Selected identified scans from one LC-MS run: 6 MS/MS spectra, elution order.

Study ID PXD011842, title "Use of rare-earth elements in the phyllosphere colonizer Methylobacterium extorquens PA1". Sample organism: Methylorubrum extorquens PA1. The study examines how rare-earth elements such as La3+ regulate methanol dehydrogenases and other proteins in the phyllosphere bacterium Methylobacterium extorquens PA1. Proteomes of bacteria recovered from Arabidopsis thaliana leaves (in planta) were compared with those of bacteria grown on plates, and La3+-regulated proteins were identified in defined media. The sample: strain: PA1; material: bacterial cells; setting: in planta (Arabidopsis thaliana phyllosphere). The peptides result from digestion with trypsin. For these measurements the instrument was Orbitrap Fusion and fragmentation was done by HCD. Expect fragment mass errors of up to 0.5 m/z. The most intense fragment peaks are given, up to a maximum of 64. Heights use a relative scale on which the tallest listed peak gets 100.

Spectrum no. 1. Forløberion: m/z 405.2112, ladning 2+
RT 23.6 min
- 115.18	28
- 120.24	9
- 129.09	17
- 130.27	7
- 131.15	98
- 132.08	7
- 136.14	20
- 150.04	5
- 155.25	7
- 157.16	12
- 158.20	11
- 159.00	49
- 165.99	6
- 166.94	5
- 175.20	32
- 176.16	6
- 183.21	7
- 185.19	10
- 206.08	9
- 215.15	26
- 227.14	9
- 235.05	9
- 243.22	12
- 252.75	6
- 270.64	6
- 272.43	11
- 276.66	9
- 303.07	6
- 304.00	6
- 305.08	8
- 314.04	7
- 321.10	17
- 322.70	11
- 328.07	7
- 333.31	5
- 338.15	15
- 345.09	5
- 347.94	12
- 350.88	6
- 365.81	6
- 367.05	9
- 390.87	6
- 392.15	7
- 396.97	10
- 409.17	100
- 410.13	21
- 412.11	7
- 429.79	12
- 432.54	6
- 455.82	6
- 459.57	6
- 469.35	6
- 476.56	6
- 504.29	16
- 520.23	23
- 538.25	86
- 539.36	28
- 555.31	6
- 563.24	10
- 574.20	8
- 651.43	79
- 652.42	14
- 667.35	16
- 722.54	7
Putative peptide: SALEAYR 99%
Mods: none
Molecular formula: C35H56N10O12
Mass error: -0.1 ppm
Assigned peaks:
- 115.18	28 <?>
- 120.24	9 <?>
- 129.09	17 <?>
- 130.27	7 <?>
- 131.15	98 <a2>
- 132.08	7 <?>
- 136.14	20 <Y immonium>
- 150.04	5 <?>
- 155.25	7 <?>
- 157.16	12 <y1-H2O>
- 158.20	11 <?>
- 159.00	49 <b2>
- 165.99	6 <?>
- 166.94	5 <?>
- 175.20	32 <y1>
- 176.16	6 <?>
- 183.21	7 <?>
- 185.19	10 <?>
- 206.08	9 <?>
- 215.15	26 <?>
- 227.14	9 <?>
- 235.05	9 <?>
- 243.22	12 <?>
- 252.75	6 <?>
- 270.64	6 <?>
- 272.43	11 <?>
- 276.66	9 <?>
- 303.07	6 <?>
- 304.00	6 <?>
- 305.08	8 <?>
- 314.04	7 <?>
- 321.10	17 <y2-NH3>
- 322.70	11 <?>
- 328.07	7 <?>
- 333.31	5 <?>
- 338.15	15 <y2>
- 345.09	5 <?>
- 347.94	12 <?>
- 350.88	6 <?>
- 365.81	6 <?>
- 367.05	9 <?>
- 390.87	6 <?>
- 392.15	7 <y3-NH3>
- 396.97	10 <?>
- 409.17	100 <y3>
- 410.13	21 <y3 isotope>
- 412.11	7 <?>
- 429.79	12 <?>
- 432.54	6 <?>
- 455.82	6 <?>
- 459.57	6 <?>
- 469.35	6 <?>
- 476.56	6 <?>
- 504.29	16 <?>
- 520.23	23 <y4-H2O>
- 538.25	86 <y4>
- 539.36	28 <y4 isotope>
- 555.31	6 <?>
- 563.24	10 <?>
- 574.20	8 <?>
- 651.43	79 <y5>
- 652.42	14 <y5 isotope>
- 667.35	16 <?>
- 722.54	7 <?>

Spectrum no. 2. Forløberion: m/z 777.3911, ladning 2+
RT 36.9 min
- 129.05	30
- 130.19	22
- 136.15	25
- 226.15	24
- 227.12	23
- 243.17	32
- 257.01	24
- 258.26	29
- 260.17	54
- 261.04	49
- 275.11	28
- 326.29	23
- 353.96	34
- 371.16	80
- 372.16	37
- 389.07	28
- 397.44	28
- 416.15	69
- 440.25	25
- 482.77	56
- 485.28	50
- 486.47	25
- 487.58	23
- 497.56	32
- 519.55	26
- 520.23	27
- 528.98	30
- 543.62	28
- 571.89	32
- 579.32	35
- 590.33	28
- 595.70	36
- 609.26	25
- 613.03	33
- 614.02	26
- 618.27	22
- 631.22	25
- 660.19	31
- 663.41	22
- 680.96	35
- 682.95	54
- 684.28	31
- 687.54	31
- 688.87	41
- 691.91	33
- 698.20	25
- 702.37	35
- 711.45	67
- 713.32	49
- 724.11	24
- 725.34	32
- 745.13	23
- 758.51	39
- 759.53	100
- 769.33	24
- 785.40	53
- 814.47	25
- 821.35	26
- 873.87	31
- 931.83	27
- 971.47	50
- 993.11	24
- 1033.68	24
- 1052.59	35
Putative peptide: TAQGPKWPQYYSK 90%
Mods: none
Molecular formula: C73H104N18O20
Mass error: +0.1 ppm
Assigned peaks:
- 129.05	30 <y1-H2O>
- 130.19	22 <?>
- 136.15	25 <Y immonium>
- 226.15	24 <?>
- 227.12	23 <?>
- 243.17	32 <?>
- 257.01	24 <?>
- 258.26	29 <?>
- 260.17	54 <?>
- 261.04	49 <?>
- 275.11	28 <?>
- 326.29	23 <?>
- 353.96	34 <?>
- 371.16	80 <?>
- 372.16	37 <?>
- 389.07	28 <?>
- 397.44	28 <y3>
- 416.15	69 <?>
- 440.25	25 <?>
- 482.77	56 <?>
- 485.28	50 <?>
- 486.47	25 <?>
- 487.58	23 <?>
- 497.56	32 <?>
- 519.55	26 <?>
- 520.23	27 <?>
- 528.98	30 <?>
- 543.62	28 <?>
- 571.89	32 <?>
- 579.32	35 <?>
- 590.33	28 <?>
- 595.70	36 <?>
- 609.26	25 <?>
- 613.03	33 <?>
- 614.02	26 <?>
- 618.27	22 <?>
- 631.22	25 <?>
- 660.19	31 <?>
- 663.41	22 <?>
- 680.96	35 <?>
- 682.95	54 <?>
- 684.28	31 <?>
- 687.54	31 <?>
- 688.87	41 <?>
- 691.91	33 <?>
- 698.20	25 <?>
- 702.37	35 <?>
- 711.45	67 <?>
- 713.32	49 <?>
- 724.11	24 <?>
- 725.34	32 <?>
- 745.13	23 <?>
- 758.51	39 <?>
- 759.53	100 <?>
- 769.33	24 <b7>
- 785.40	53 <y6>
- 814.47	25 <?>
- 821.35	26 <?>
- 873.87	31 <?>
- 931.83	27 <?>
- 971.47	50 <y7>
- 993.11	24 <?>
- 1033.68	24 <?>
- 1052.59	35 <?>

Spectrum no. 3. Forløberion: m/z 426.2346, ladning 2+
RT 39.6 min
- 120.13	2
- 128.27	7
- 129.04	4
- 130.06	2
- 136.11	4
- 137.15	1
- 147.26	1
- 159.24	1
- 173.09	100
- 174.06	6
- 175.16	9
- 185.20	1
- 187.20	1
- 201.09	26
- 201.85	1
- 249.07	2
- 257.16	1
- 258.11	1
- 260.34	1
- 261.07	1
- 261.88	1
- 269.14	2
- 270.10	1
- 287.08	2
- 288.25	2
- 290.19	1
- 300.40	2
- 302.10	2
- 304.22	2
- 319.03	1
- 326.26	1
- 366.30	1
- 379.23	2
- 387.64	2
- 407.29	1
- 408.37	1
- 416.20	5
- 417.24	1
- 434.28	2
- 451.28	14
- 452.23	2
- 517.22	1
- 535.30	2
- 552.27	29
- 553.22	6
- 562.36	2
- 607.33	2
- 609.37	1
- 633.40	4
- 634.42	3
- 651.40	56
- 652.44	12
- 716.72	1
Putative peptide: SIVTFER 99%
Mods: none
Molecular formula: C38H62N10O12
Mass error: -0.3 ppm
Assigned peaks:
- 120.13	2 <?>
- 128.27	7 <?>
- 129.04	4 <?>
- 130.06	2 <?>
- 136.11	4 <?>
- 137.15	1 <?>
- 147.26	1 <?>
- 159.24	1 <?>
- 173.09	100 <a2>
- 174.06	6 <?>
- 175.16	9 <y1>
- 185.20	1 <?>
- 187.20	1 <?>
- 201.09	26 <b2>
- 201.85	1 <?>
- 249.07	2 <?>
- 257.16	1 <?>
- 258.11	1 <?>
- 260.34	1 <?>
- 261.07	1 <?>
- 261.88	1 <?>
- 269.14	2 <?>
- 270.10	1 <?>
- 287.08	2 <y2-NH3>
- 288.25	2 <?>
- 290.19	1 <?>
- 300.40	2 <?>
- 302.10	2 <?>
- 304.22	2 <y2>
- 319.03	1 <?>
- 326.26	1 <?>
- 366.30	1 <?>
- 379.23	2 <?>
- 387.64	2 <?>
- 407.29	1 <?>
- 408.37	1 <?>
- 416.20	5 <?>
- 417.24	1 <?>
- 434.28	2 <?>
- 451.28	14 <y3>
- 452.23	2 <y3 isotope>
- 517.22	1 <?>
- 535.30	2 <?>
- 552.27	29 <y4>
- 553.22	6 <y4 isotope>
- 562.36	2 <?>
- 607.33	2 <?>
- 609.37	1 <?>
- 633.40	4 <y5-H2O>
- 634.42	3 <?>
- 651.40	56 <y5>
- 652.44	12 <y5 isotope>
- 716.72	1 <?>

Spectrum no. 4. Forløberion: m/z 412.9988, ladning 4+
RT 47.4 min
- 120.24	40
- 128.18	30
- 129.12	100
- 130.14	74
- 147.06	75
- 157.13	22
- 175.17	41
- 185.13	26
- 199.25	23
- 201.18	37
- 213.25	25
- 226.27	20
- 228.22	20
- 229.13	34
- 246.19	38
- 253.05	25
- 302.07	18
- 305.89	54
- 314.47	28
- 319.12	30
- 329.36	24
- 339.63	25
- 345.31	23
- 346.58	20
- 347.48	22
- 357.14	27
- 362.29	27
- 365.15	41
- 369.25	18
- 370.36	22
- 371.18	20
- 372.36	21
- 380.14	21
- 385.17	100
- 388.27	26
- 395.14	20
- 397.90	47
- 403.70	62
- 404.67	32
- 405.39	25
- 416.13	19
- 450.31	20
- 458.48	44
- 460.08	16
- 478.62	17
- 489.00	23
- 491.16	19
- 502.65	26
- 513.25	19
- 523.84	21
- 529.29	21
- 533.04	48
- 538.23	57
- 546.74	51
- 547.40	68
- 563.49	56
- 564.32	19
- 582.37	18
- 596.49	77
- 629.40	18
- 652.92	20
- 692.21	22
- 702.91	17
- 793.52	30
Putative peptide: RLDKDLVDHVIVVK 99%
Mods: none
Molecular formula: C74H129N21O21
Mass error: -0.7 ppm
Assigned peaks:
- 120.24	40 <?>
- 128.18	30 <?>
- 129.12	100 <a1 or y1-H2O>
- 130.14	74 <?>
- 147.06	75 <y1>
- 157.13	22 <?>
- 175.17	41 <?>
- 185.13	26 <?>
- 199.25	23 <?>
- 201.18	37 <?>
- 213.25	25 <?>
- 226.27	20 <?>
- 228.22	20 <y2-H2O>
- 229.13	34 <?>
- 246.19	38 <y2>
- 253.05	25 <?>
- 302.07	18 <?>
- 305.89	54 <?>
- 314.47	28 <?>
- 319.12	30 <?>
- 329.36	24 <?>
- 339.63	25 <?>
- 345.31	23 <y3>
- 346.58	20 <?>
- 347.48	22 <?>
- 357.14	27 <a3>
- 362.29	27 <?>
- 365.15	41 <b9+++>
- 369.25	18 <?>
- 370.36	22 <?>
- 371.18	20 <?>
- 372.36	21 <?>
- 380.14	21 <?>
- 385.17	100 <b3>
- 388.27	26 <?>
- 395.14	20 <?>
- 397.90	47 <?>
- 403.70	62 <?>
- 404.67	32 <?>
- 405.39	25 <y7++>
- 416.13	19 <?>
- 450.31	20 <?>
- 458.48	44 <y4>
- 460.08	16 <?>
- 478.62	17 <b8++>
- 489.00	23 <?>
- 491.16	19 <?>
- 502.65	26 <?>
- 513.25	19 <b4>
- 523.84	21 <?>
- 529.29	21 <?>
- 533.04	48 <?>
- 538.23	57 <?>
- 546.74	51 <b9++>
- 547.40	68 <?>
- 563.49	56 <?>
- 564.32	19 <?>
- 582.37	18 <?>
- 596.49	77 <b10++>
- 629.40	18 <?>
- 652.92	20 <b11++>
- 692.21	22 <?>
- 702.91	17 <?>
- 793.52	30 <?>

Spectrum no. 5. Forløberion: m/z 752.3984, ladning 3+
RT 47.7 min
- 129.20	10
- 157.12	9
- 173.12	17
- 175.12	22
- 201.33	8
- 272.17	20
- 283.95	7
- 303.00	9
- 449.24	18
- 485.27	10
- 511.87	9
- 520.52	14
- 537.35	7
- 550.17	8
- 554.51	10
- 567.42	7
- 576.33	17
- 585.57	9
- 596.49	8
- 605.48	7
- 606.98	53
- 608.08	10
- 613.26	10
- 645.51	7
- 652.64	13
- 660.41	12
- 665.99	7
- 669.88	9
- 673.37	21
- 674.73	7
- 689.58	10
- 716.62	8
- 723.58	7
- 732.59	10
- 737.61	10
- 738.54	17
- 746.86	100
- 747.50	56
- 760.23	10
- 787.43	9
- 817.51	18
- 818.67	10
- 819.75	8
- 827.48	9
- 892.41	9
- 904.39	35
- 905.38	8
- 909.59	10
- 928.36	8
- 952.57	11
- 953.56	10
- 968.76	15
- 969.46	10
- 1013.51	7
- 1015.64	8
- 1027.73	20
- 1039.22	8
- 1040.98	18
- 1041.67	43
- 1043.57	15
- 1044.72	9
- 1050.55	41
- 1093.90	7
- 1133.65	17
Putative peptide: RYEVAPTPEATAPLREAVER 90%
Mods: none
Molecular formula: C98H159N29O32
Mass error: +1.2 ppm
Assigned peaks:
- 129.20	10 <a1>
- 157.12	9 <y1-H2O>
- 173.12	17 <?>
- 175.12	22 <y1>
- 201.33	8 <?>
- 272.17	20 <?>
- 283.95	7 <?>
- 303.00	9 <?>
- 449.24	18 <b3>
- 485.27	10 <?>
- 511.87	9 <?>
- 520.52	14 <?>
- 537.35	7 <?>
- 550.17	8 <?>
- 554.51	10 <?>
- 567.42	7 <?>
- 576.33	17 <?>
- 585.57	9 <?>
- 596.49	8 <?>
- 605.48	7 <?>
- 606.98	53 <y11++>
- 608.08	10 <?>
- 613.26	10 <?>
- 645.51	7 <?>
- 652.64	13 <?>
- 660.41	12 <?>
- 665.99	7 <?>
- 669.88	9 <?>
- 673.37	21 <?>
- 674.73	7 <?>
- 689.58	10 <?>
- 716.62	8 <?>
- 723.58	7 <?>
- 732.59	10 <?>
- 737.61	10 <?>
- 738.54	17 <?>
- 746.86	100 <?>
- 747.50	56 <?>
- 760.23	10 <?>
- 787.43	9 <?>
- 817.51	18 <b7>
- 818.67	10 <b7 isotope>
- 819.75	8 <?>
- 827.48	9 <?>
- 892.41	9 <?>
- 904.39	35 <y17++>
- 905.38	8 <?>
- 909.59	10 <?>
- 928.36	8 <?>
- 952.57	11 <y8-NH3>
- 953.56	10 <?>
- 968.76	15 <y18++>
- 969.46	10 <y8>
- 1013.51	7 <?>
- 1015.64	8 <?>
- 1027.73	20 <?>
- 1039.22	8 <?>
- 1040.98	18 <?>
- 1041.67	43 <?>
- 1043.57	15 <b9>
- 1044.72	9 <b9 isotope>
- 1050.55	41 <?>
- 1093.90	7 <?>
- 1133.65	17 <?>

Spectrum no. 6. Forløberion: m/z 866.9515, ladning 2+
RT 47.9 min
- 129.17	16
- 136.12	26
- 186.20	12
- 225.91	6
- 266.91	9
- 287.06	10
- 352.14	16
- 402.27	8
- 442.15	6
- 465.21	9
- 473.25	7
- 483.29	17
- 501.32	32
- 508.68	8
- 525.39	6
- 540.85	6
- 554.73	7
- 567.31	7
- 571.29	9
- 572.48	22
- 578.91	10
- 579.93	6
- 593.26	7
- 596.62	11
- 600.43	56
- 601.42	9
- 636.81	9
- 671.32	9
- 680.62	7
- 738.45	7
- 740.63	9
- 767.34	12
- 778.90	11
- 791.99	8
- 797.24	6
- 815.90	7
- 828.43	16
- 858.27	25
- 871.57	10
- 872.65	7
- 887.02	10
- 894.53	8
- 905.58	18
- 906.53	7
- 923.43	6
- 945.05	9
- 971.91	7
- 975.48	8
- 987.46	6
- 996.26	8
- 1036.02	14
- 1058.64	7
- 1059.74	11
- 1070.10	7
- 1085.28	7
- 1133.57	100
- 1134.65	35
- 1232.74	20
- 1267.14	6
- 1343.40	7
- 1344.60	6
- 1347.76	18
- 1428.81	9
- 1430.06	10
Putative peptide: VTGKDVPMPYAANLEK 99%
Mods: none
Molecular formula: C77H125N19O24S
Mass error: +1.1 ppm
Assigned peaks:
- 129.17	16 <y1-H2O>
- 136.12	26 <Y immonium>
- 186.20	12 <?>
- 225.91	6 <?>
- 266.91	9 <?>
- 287.06	10 <?>
- 352.14	16 <?>
- 402.27	8 <?>
- 442.15	6 <?>
- 465.21	9 <?>
- 473.25	7 <a5>
- 483.29	17 <b5-H2O>
- 501.32	32 <b5>
- 508.68	8 <?>
- 525.39	6 <?>
- 540.85	6 <?>
- 554.73	7 <?>
- 567.31	7 <y10++>
- 571.29	9 <?>
- 572.48	22 <a6>
- 578.91	10 <?>
- 579.93	6 <?>
- 593.26	7 <?>
- 596.62	11 <?>
- 600.43	56 <b6>
- 601.42	9 <b6 isotope>
- 636.81	9 <?>
- 671.32	9 <?>
- 680.62	7 <?>
- 738.45	7 <y13++>
- 740.63	9 <?>
- 767.34	12 <?>
- 778.90	11 <?>
- 791.99	8 <?>
- 797.24	6 <?>
- 815.90	7 <?>
- 828.43	16 <b8>
- 858.27	25 <prec-H2O++>
- 871.57	10 <?>
- 872.65	7 <?>
- 887.02	10 <?>
- 894.53	8 <?>
- 905.58	18 <y8>
- 906.53	7 <y8 isotope>
- 923.43	6 <?>
- 945.05	9 <?>
- 971.91	7 <?>
- 975.48	8 <?>
- 987.46	6 <?>
- 996.26	8 <?>
- 1036.02	14 <?>
- 1058.64	7 <?>
- 1059.74	11 <?>
- 1070.10	7 <?>
- 1085.28	7 <?>
- 1133.57	100 <y10>
- 1134.65	35 <y10 isotope>
- 1232.74	20 <y11>
- 1267.14	6 <?>
- 1343.40	7 <?>
- 1344.60	6 <?>
- 1347.76	18 <y12>
- 1428.81	9 <?>
- 1430.06	10 <?>